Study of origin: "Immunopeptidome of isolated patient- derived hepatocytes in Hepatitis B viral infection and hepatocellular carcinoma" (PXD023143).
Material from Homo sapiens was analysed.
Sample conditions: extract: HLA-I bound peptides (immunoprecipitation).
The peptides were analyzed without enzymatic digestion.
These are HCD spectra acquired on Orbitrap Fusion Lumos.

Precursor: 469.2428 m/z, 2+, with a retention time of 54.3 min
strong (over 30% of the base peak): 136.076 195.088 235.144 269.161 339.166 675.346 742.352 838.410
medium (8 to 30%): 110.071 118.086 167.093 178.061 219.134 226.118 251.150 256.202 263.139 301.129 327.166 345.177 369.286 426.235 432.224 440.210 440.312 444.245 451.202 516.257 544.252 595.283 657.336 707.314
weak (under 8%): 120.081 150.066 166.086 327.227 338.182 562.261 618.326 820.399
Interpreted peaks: 269.161 y2, 432.224 y3, 618.326 y5, 675.346 y6, 838.410 y7, 263.139 b2, 251.150 y2-H2O, 657.336 y6-H2O, 820.399 y7-H2O, 235.144 a2, 301.129 internal-YH, 110.071 Imm-H, 136.076 Imm-Y
Likeliest peptide: VYGSVYHI (secure, 99%)
PTMs: none | Elemental formula: C45H64N10O12 | Calculated monoisotopic mass: 936.4705 Da | Precursor error: +0.6 ppm | Intensity explained: 55% | Bond coverage: 5 of 7 | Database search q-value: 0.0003 | Protein: Glycine N-acyltransferase-like protein 1 (GLYATL1, Q969I3) | Position in protein: 27-34 | Protein's organism: Homo sapiens